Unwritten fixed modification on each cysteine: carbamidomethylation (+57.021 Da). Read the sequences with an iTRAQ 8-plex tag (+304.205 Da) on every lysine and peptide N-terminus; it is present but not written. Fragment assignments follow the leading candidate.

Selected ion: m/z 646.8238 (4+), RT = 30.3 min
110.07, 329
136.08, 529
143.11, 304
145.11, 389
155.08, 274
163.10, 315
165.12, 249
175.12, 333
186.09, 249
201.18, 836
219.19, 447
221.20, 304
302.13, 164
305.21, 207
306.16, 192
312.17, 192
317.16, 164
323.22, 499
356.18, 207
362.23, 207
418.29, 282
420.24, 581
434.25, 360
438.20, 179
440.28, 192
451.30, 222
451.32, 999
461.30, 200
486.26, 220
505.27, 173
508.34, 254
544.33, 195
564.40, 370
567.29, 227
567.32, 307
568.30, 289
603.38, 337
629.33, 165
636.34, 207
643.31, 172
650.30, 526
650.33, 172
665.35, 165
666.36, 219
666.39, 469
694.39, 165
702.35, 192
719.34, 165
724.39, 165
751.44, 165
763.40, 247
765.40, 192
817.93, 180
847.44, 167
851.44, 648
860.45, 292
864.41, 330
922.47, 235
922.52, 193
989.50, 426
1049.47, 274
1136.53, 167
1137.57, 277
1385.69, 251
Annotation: [(175.12, "y1 +R"), (306.16, "y2 +M"), (650.30, "y5 +QES"), (864.41, "y7 +TI"), (1136.53, "y10 +SGQ"), (702.35, "y13^2 +PGI"), (420.24, "b1 +N[Deamidated]"), (567.32, "b2 +F"), (666.36, "b3 +V"), (1385.69, "y13-18"), (922.47, "y18-18^2")]
Putative peptide: N[Deamidated]FVGQAATSPGISGQTIQESMR 0.80

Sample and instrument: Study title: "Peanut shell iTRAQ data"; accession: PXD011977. Sample: Arachis hypogaea. The sample: run type: fraction series; material: shell; extract: high-pH reversed-phase peptide fraction; itraq channels: mixed treatment conditions. Proteins were subjected to digestion with trypsin. Spectra were acquired on TripleTOF 5600.